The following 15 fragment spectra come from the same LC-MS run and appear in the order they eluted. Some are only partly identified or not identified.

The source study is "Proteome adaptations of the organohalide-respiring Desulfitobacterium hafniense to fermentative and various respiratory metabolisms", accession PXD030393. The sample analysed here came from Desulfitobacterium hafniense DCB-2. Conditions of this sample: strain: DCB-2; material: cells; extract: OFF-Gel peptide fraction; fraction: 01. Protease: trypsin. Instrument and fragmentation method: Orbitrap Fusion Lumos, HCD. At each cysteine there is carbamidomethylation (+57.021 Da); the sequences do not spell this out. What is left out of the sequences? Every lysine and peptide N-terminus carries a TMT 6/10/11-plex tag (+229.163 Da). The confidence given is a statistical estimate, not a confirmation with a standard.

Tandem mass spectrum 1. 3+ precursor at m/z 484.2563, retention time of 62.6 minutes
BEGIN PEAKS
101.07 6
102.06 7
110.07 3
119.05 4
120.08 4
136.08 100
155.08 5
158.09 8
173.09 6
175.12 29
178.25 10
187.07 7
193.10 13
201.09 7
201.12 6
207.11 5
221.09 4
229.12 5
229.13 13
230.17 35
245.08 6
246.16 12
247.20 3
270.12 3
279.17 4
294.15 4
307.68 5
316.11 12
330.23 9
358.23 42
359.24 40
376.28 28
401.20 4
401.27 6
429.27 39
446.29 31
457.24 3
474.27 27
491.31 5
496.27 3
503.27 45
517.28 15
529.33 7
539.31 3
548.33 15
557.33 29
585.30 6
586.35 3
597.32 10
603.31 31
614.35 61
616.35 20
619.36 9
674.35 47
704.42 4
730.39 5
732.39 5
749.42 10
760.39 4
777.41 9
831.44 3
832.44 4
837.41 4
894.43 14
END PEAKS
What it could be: {"QAQGYAEDIAR": "99%"}
Modified residues: only the fixed ones | Theoretical neutral mass: 1449.7415 Da | Share of listed intensity explained: 73% | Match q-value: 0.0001 | Source protein: ATPase (Dhaf_3829, B8FRT5) | Residues whose order the peaks leave open: none
Explained peaks:
101.07 imm Q
102.06 imm E
136.08 imm Y
158.09 y1-17
173.09 internal AE-28
175.12 y1
193.10 internal GY-28
201.09 internal AE
201.12 internal DI-28
221.09 internal GY
229.12 internal DI
229.13 y2-17
230.17 tag ion
245.08 internal ED
246.16 y2
316.11 internal AED
330.23 a1
358.23 b1
359.24 y3
401.27 a2
429.27 b2
457.24 y4-17
474.27 y4
529.33 a3
557.33 b3
585.30 y5-18
586.35 a4
597.32 b4-17
603.31 y5
614.35 b4
674.35 y6
749.42 a5
760.39 b5-17
777.41 b5
837.41 y7
894.43 y8

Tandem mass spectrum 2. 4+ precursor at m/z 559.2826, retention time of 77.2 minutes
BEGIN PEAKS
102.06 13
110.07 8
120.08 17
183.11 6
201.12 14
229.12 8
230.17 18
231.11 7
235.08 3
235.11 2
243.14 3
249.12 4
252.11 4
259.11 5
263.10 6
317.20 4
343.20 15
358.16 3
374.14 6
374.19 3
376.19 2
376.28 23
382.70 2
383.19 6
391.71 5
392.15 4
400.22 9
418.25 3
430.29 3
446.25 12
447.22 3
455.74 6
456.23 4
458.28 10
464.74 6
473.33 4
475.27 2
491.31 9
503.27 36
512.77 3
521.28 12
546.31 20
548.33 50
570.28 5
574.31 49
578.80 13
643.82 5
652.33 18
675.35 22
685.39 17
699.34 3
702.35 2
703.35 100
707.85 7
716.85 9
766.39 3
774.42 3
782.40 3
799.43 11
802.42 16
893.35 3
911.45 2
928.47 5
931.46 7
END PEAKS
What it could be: {"SEGAEVEFDLENHGDK": "99%"}
Modified residues: only the fixed ones | Theoretical neutral mass: 2233.0905 Da | Share of listed intensity explained: 91% | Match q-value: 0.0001 | Source protein: Leucine--tRNA ligase (leuS, B8FUR3) | Residues whose order the peaks leave open: none
Explained peaks:
102.06 imm E
110.07 imm H
120.08 imm F
201.12 internal EV-28
229.12 internal EV
230.17 tag ion
235.11 internal FD-28
243.14 internal LE
252.11 internal NH
263.10 internal FD
317.20 b1
343.20 y4^2
358.16 internal EVE
374.14 internal EFD-18
376.19 internal VEF
376.28 y1
391.71 y5-17^2
392.15 internal EFD
400.22 y5^2
418.25 a2
446.25 b2
455.74 y6-18^2
456.23 y6-17^2
464.74 y6^2
475.27 a3
491.31 y2
503.27 b3
512.77 y7-17^2
521.28 y7^2
546.31 a4
548.33 y3
570.28 y8-17^2
574.31 b4
578.80 y8^2
643.82 y9-17^2
652.33 y9^2
675.35 a5
685.39 y4
703.35 b5
707.85 y10-18^2
716.85 y10^2
766.39 y11^2
774.42 a6
782.40 y5-17
799.43 y5
802.42 b6
911.45 y6-17
928.47 y6
931.46 b7

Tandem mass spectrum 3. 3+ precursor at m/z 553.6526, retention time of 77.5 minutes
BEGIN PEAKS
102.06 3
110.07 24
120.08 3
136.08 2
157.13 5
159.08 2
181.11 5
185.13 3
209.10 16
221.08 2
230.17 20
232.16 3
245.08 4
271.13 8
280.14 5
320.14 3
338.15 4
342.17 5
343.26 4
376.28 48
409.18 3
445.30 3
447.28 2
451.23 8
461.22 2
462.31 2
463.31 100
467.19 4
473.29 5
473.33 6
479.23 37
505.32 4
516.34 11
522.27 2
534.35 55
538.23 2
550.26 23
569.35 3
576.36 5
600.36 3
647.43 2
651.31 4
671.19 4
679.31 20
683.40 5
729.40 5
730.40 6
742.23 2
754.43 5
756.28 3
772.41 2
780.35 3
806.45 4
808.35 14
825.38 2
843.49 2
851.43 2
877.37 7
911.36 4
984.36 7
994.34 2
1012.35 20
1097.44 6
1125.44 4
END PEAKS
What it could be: {"IPENAVTEAEK": "90%"}
Modified residues: only the fixed ones | Theoretical neutral mass: 1657.9292 Da | Share of listed intensity explained: 17% | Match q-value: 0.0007 | Source protein: Threonylcarbamoyladenosine tRNA methylthiotransferase MtaB (Dhaf_4295, B8FUN0) | Residues whose order the peaks leave open: P2-E3, T7-E8
Explained peaks:
102.06 imm E
230.17 tag ion
343.26 b1
376.28 y1
505.32 y2
569.35 b3
576.36 y3
683.40 b4
754.43 b5
806.45 y5

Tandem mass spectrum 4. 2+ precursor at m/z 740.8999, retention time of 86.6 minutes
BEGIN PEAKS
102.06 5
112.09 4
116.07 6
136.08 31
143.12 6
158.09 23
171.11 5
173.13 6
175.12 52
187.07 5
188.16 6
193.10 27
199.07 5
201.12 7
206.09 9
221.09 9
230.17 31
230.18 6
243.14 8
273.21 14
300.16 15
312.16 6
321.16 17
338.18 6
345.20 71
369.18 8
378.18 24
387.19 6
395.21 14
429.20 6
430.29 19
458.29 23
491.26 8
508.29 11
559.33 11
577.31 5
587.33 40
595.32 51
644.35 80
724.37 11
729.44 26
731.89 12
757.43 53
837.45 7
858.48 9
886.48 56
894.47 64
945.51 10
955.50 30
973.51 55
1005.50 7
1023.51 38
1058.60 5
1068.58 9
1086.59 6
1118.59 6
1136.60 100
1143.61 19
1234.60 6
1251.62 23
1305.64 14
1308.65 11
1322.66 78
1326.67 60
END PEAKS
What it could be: {"DIEGIESIGYR": "99%"}
Modified residues: only the fixed ones | Theoretical neutral mass: 1479.7772 Da | Share of listed intensity explained: 82% | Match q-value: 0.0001 | Source protein: Formate--tetrahydrofolate ligase 2 (fhs2, Q24ZZ8) | Residues whose order the peaks leave open: none
Explained peaks:
102.06 imm E
112.09 imm R-17
136.08 imm Y
143.12 internal GI-28
158.09 y1-17
171.11 internal GI
173.13 internal SI-28
175.12 y1
187.07 internal EG
193.10 internal GY-28
201.12 internal SI
221.09 internal GY
230.17 tag ion
243.14 internal IE
300.16 internal IEG
321.16 y2-17
338.18 y2
345.20 b1
378.18 y3-17
387.19 internal GIES
395.21 y3
429.20 internal EGIE
430.29 a2
458.29 b2
491.26 y4-17
508.29 y4
559.33 a3
577.31 y5-18
587.33 b3
595.32 y5
644.35 b4
724.37 y6
729.44 a5
731.89 precursor-18^2
757.43 b5
837.45 y7
858.48 a6
886.48 b6
894.47 y8
945.51 a7
955.50 b7-18
973.51 b7
1005.50 y9-18
1023.51 y9
1058.60 a8
1068.58 b8-18
1086.59 b8
1118.59 y10-18
1136.60 y10
1143.61 b9

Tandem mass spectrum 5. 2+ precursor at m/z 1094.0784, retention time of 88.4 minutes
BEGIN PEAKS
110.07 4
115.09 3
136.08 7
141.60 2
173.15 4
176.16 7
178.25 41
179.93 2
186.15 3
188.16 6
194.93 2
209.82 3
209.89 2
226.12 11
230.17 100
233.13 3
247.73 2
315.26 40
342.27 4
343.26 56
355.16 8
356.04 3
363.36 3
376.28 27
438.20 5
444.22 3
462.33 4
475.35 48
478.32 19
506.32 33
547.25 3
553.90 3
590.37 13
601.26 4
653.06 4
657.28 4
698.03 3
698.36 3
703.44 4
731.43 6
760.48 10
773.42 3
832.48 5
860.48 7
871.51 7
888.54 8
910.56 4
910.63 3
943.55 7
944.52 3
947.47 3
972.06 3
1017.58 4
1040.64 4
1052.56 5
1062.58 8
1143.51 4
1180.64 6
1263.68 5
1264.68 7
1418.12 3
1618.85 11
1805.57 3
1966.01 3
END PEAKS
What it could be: {"IYPQEM[Oxidation]YEQGLDVK": "99%"}
Modified residues: oxidation on M6 | Theoretical neutral mass: 2186.1335 Da | Share of listed intensity explained: 69% | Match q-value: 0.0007 | Source protein: Branched-chain-amino-acid aminotransferase (ilvE, B8FU94) | Residues whose order the peaks leave open: P3-Q4, G10-L11
Explained peaks:
136.08 imm Y
226.12 internal PQ
230.17 tag ion
315.26 a1
343.26 b1
355.16 internal PQE
376.28 y1
475.35 y2
478.32 a2
506.32 b2
590.37 y3
703.44 a4
731.43 b4
760.48 y5
832.48 a5
860.48 b5
871.51 y6-17
888.54 y6
1017.58 y7
1180.64 y8
1263.68 y9-64
1264.68 y9-64+i

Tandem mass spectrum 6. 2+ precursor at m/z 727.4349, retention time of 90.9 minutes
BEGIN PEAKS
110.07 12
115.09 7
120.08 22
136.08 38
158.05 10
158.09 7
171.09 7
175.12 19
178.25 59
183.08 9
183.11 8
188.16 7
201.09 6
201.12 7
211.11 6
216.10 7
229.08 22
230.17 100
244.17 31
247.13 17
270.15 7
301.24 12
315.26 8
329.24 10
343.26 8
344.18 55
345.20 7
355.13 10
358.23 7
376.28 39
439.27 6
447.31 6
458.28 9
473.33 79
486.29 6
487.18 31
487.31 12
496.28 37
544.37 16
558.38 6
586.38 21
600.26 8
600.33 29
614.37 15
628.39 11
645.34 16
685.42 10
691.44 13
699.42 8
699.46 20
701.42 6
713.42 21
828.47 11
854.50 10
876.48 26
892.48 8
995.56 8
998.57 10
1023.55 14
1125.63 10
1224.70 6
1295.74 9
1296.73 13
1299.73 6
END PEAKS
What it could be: {"VELQEVAPALR": "90%"}
Modified residues: only the fixed ones | Theoretical neutral mass: 1452.8503 Da | Share of listed intensity explained: 18% | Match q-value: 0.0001 | Source protein: VanW family protein (Dhaf_4437, B8FVP0) | Residues whose order the peaks leave open: L3-E5, V6-A7, P8-L10
Explained peaks:
158.09 y1-17
175.12 y1
230.17 tag ion
301.24 a1
329.24 b1
439.27 y4-17
458.28 b2
828.47 b5
998.57 b7
1125.63 y10

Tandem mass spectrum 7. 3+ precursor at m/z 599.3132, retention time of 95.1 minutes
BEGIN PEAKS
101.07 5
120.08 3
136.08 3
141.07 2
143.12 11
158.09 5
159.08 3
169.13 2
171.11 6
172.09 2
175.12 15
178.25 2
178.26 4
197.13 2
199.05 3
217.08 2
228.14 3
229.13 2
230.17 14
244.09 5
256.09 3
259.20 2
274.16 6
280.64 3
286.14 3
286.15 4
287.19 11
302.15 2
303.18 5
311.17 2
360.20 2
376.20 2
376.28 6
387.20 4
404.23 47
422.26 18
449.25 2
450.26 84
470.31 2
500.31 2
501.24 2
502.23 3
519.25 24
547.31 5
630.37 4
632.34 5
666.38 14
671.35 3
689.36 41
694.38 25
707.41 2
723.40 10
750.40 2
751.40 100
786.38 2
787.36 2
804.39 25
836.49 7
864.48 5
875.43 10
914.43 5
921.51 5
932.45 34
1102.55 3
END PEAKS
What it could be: {"GYPFGIGADGLDTGAR": "99%"}
Modified residues: only the fixed ones | Theoretical neutral mass: 1794.9104 Da | Share of listed intensity explained: 91% | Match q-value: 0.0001 | Source protein: Metal dependent phosphohydrolase (Dhaf_4392, B8FVJ5) | Residues whose order the peaks leave open: G14-A15
Explained peaks:
120.08 imm F
136.08 imm Y
141.07 internal TG-18
143.12 internal GI-28
158.09 y1-17
159.08 internal TG
171.11 internal GI
175.12 y1
217.08 internal DT
228.14 internal GIG
229.13 y2-17
230.17 tag ion
244.09 internal GAD
259.20 a1
286.14 internal DGL
286.15 y3-17
287.19 b1
302.15 internal PFG
303.18 y3
387.20 y4-17
404.23 y4
422.26 a2
450.26 b2
501.24 y5-18
502.23 y5-17
519.25 y5
547.31 b3
632.34 y6
666.38 a4
671.35 y7-18
689.36 y7
694.38 b4
723.40 a5
751.40 b5
786.38 y8-18
787.36 y8-17
804.39 y8
836.49 a6
864.48 b6
875.43 y9
914.43 y10-18
921.51 b7
932.45 y10
1102.55 y12

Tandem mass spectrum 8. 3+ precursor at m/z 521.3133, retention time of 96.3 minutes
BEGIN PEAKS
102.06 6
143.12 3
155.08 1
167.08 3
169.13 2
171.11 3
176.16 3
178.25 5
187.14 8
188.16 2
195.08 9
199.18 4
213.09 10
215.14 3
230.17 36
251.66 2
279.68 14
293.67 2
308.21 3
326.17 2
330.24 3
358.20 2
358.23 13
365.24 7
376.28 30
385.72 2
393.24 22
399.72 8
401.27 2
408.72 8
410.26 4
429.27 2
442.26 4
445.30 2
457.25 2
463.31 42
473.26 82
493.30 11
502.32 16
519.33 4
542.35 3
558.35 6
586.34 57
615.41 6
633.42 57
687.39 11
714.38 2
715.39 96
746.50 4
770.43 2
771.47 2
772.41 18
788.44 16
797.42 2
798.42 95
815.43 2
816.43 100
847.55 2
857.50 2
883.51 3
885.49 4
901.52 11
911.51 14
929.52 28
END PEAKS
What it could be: {"QDIETLLGSK": "99%"}
Modified residues: only the fixed ones | Theoretical neutral mass: 1560.9129 Da | Share of listed intensity explained: 82% | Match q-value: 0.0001 | Source protein: GTPase Era (era, B8FUL0) | Residues whose order the peaks leave open: L7-G8
Explained peaks:
102.06 imm E
143.12 internal LG-28
171.11 internal LG
187.14 internal TL-28
215.14 internal TL
230.17 tag ion
251.66 y3-18^2
308.21 y4-18^2
330.24 a1
358.23 b1
365.24 y5-17^2
376.28 y1
445.30 y2-18
463.31 y2
473.26 b2
502.32 y3-18
558.35 a3
586.34 b3
615.41 y4-18
633.42 y4
687.39 a4
715.39 b4
746.50 y5
788.44 a5
798.42 b5-18
816.43 b5
847.55 y6
901.52 a6
911.51 b6-18
929.52 b6

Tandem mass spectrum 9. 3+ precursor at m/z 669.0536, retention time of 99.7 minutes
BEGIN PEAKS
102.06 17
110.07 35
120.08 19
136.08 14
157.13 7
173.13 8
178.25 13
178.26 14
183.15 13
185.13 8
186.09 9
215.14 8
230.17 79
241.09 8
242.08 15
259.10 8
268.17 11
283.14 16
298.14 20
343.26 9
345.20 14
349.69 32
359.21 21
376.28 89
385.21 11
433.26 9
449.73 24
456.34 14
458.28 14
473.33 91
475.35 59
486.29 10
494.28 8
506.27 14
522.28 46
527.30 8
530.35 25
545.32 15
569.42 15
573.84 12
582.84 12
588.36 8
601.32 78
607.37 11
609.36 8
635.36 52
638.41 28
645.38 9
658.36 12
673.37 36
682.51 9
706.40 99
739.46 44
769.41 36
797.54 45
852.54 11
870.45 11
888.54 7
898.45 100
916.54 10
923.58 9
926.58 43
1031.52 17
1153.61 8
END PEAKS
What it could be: {"QGADPAELAAITYVK": "99%"}
Modified residues: only the fixed ones | Theoretical neutral mass: 2004.1297 Da | Share of listed intensity explained: 40% | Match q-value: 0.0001 | Source protein: Carbamoyl-phosphate synthase, large subunit (Dhaf_0352, B8G1P6) | Residues whose order the peaks leave open: Q1-A3, P5-A6, L8-A9
Explained peaks:
102.06 imm E
136.08 imm Y
230.17 tag ion
298.14 internal PAE
376.28 y1
385.21 internal AELA
475.35 y2
486.29 b3
601.32 b4
638.41 y3
739.46 y4
769.41 b6
852.54 y5
870.45 a7
898.45 b7
923.58 y6
1153.61 b10

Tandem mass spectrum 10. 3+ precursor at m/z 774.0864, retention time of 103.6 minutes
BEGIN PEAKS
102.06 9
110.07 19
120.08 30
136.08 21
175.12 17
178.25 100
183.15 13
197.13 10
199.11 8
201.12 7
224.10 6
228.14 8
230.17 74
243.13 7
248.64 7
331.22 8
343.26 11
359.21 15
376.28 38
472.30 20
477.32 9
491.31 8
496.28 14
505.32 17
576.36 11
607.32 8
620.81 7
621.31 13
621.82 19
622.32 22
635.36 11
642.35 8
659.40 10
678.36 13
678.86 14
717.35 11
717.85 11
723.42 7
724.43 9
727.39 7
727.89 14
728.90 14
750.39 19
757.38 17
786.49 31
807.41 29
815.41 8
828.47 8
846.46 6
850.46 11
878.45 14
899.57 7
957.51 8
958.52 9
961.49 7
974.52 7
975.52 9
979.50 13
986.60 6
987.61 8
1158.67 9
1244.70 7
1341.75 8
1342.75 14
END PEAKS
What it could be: {"EIYDGATPSGNSISALNLIR": "99%"}
Modified residues: only the fixed ones | Theoretical neutral mass: 2319.2273 Da | Share of listed intensity explained: 35% | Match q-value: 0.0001 | Source protein: Spermatogenesis-associated protein 20-like TRX domain-containing protein (Dhaf_3335, B8G2K3) | Residues whose order the peaks leave open: S9-N11, S14-I19
Explained peaks:
102.06 imm E
136.08 imm Y
175.12 y1
230.17 tag ion
331.22 a1
359.21 b1
472.30 b2
635.36 b3
750.39 b4
786.49 y7
807.41 b5
850.46 a6
878.45 b6
899.57 y8
961.49 b7-18
979.50 b7
986.60 y9
987.61 y9+i
1244.70 y12
1341.75 y13
Likely co-fragmented peptide: EYPVQAGHELVISQDNIEIFAEK (4+, m/z 772.67): y1 376.28, y2 505.32, y3 576.36, y4 723.42, b5 846.46, b7 974.52

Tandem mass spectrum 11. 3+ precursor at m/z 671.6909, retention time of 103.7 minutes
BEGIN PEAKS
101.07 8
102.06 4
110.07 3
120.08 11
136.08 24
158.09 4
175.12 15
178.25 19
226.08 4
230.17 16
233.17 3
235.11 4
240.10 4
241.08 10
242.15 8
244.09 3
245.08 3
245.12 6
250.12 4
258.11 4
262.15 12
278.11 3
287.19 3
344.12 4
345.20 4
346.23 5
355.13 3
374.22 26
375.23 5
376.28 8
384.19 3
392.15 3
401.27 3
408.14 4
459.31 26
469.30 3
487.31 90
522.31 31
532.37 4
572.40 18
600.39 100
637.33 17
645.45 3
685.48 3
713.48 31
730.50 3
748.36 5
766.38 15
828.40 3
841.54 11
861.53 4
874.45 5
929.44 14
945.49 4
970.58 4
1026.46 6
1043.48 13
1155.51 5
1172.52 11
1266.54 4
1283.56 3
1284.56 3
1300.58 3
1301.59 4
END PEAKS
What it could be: {"GSLILQENYEDFISR": "99%"}
Modified residues: only the fixed ones | Theoretical neutral mass: 2012.0418 Da | Share of listed intensity explained: 86% | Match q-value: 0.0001 | Source protein: ABC transporter related (Dhaf_4732, B8FYX5) | Residues whose order the peaks leave open: none
Explained peaks:
101.07 imm Q
102.06 imm E
120.08 imm F
136.08 imm Y
158.09 y1-17
175.12 y1
226.08 internal EN-18
230.17 tag ion
240.10 internal QE-18
242.15 internal LQ
244.09 internal EN
245.08 internal ED
245.12 y2-17
250.12 internal NY-28
258.11 internal QE
262.15 y2
278.11 internal NY
287.19 b1
346.23 a2
374.22 b2
375.23 y3
392.15 internal EDF
408.14 internal YED
459.31 a3
469.30 b3-18
487.31 b3
522.31 y4
572.40 a4
600.39 b4
637.33 y5
685.48 a5
713.48 b5
748.36 y6-18
766.38 y6
841.54 b6
929.44 y7
970.58 b7
1026.46 y8-17
1043.48 y8
1155.51 y9-17
1172.52 y9
1283.56 y10-17
1284.56 y10-17+i
1300.58 y10
1301.59 y10+i

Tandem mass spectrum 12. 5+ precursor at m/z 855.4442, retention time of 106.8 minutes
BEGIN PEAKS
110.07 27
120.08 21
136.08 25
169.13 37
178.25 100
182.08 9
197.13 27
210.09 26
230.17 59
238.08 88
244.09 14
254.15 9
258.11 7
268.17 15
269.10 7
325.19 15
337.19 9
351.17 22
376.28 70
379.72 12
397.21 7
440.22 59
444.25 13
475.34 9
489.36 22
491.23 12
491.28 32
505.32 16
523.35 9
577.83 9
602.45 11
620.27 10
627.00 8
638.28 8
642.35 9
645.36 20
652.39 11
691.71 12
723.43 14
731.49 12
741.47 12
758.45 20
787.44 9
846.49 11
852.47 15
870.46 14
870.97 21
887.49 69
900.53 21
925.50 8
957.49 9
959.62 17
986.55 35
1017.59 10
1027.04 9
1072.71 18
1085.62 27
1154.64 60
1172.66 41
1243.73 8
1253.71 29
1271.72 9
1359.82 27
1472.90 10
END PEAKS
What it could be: {"ITIEAPYHELTNAGHITYVEVDGDPTQNLEAFEK": "90%"}
Modified residues: only the fixed ones | Theoretical neutral mass: 4272.1632 Da | Share of listed intensity explained: 27% | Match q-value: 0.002 | Source protein: Anaerobic ribonucleoside-triphosphate reductase (Dhaf_0351, B8G1P5) | Residues whose order the peaks leave open: I1-Y7, L10-G14, H15-L29
Explained peaks:
110.07 imm H
120.08 imm F
136.08 imm Y
230.17 tag ion
376.28 y1
505.32 y2
577.83 b8^2
642.35 b9^2
652.39 y3
723.43 y4
852.47 y5
870.46 b14^2
870.97 b14^2+i
1017.59 b7
1154.64 b8

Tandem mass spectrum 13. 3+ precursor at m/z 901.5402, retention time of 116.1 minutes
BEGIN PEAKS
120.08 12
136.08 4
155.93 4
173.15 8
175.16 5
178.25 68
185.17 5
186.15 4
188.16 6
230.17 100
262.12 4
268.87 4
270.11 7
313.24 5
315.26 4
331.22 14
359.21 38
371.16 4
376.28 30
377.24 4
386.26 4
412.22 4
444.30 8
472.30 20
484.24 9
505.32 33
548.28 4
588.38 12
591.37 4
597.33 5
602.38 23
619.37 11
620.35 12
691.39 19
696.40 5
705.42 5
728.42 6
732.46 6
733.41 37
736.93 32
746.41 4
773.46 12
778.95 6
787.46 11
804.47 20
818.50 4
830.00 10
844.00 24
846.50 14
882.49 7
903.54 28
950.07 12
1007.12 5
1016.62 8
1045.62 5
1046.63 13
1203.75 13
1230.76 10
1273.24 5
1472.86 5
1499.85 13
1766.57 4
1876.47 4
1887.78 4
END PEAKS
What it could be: {"EIFNIKPGDTLIVLADEK": "99%"}
Modified residues: only the fixed ones | Theoretical neutral mass: 2701.5875 Da | Share of listed intensity explained: 72% | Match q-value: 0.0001 | Source protein: Transcriptional regulator, AbrB family (Dhaf_1655, B8FPH6) | Residues whose order the peaks leave open: P7-D9
Explained peaks:
120.08 imm F
230.17 tag ion
262.12 internal FN
270.11 internal PGD
331.22 a1
359.21 b1
371.16 internal PGDT
376.28 y1
444.30 a2
472.30 b2
484.24 internal PGDTL
505.32 y2
591.37 a3
597.33 internal PGDTLI
602.38 b6^2
619.37 b3
620.35 y3
691.39 y4
705.42 a4
728.42 b9-17^2
732.46 internal FNIK
733.41 b4
736.93 b9^2
787.46 b10^2
804.47 y5
818.50 a5
844.00 b11^2
846.50 b5
903.54 y6
950.07 b13^2
1016.62 y7
1203.75 b6
1230.76 y9
1472.86 b9
1499.85 y12

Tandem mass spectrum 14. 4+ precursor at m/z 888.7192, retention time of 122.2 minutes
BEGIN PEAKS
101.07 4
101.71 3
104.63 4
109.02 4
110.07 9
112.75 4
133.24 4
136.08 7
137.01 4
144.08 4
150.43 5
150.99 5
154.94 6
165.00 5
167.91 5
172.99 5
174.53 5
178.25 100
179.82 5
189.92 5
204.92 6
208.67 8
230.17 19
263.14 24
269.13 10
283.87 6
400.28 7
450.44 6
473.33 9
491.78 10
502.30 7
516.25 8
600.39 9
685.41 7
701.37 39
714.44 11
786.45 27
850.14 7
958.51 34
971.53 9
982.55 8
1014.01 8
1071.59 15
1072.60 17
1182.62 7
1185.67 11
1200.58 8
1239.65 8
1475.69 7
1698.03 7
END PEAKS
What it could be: {"DLENPLAAVQM[Oxidation]GLIYVNPEGPNGQPSVLASGR": "60%"}
Explained peaks:
101.07 imm Q
136.08 imm Y
230.17 tag ion
269.13 internal GPN
701.37 b4
786.45 y8
971.53 y10
982.55 b7
1182.62 y12
1239.65 y13

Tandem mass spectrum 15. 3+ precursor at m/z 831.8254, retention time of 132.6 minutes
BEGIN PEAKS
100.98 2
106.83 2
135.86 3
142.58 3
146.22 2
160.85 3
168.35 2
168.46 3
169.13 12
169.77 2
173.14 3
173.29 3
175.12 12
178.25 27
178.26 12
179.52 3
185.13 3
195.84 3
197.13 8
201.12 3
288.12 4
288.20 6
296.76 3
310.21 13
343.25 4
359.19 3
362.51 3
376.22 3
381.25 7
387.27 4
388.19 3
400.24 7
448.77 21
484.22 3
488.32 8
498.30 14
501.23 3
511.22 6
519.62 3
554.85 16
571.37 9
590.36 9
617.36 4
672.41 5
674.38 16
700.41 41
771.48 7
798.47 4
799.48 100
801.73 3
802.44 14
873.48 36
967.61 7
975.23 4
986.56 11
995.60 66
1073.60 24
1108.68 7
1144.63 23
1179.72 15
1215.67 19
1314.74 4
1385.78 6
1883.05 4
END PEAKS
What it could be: {"LIDEVPVLAVAASLAQGETVIR": "99%"}
Modified residues: only the fixed ones | Theoretical neutral mass: 2492.4417 Da | Share of listed intensity explained: 73% | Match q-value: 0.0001 | Source protein: 3-phosphoshikimate 1-carboxyvinyltransferase (aroA, B8G2R0) | Residues whose order the peaks leave open: I2-D3, P6-V7
Explained peaks:
169.13 internal VP-28
175.12 y1
185.13 internal LA
197.13 internal VP
201.12 internal SL
288.12 internal GET
288.20 y2
310.21 internal PVL
343.25 b1
381.25 internal PVLA
387.27 y3
488.32 y4
571.37 b3
617.36 y5
672.41 a4
674.38 y6
700.41 b4
771.48 a5
799.48 b5
802.44 y7
873.48 y8
967.61 a7
986.56 y9
995.60 b7
1073.60 y10
1108.68 b8
1144.63 y11
1179.72 b9
1215.67 y12
1314.74 y13
1385.78 y14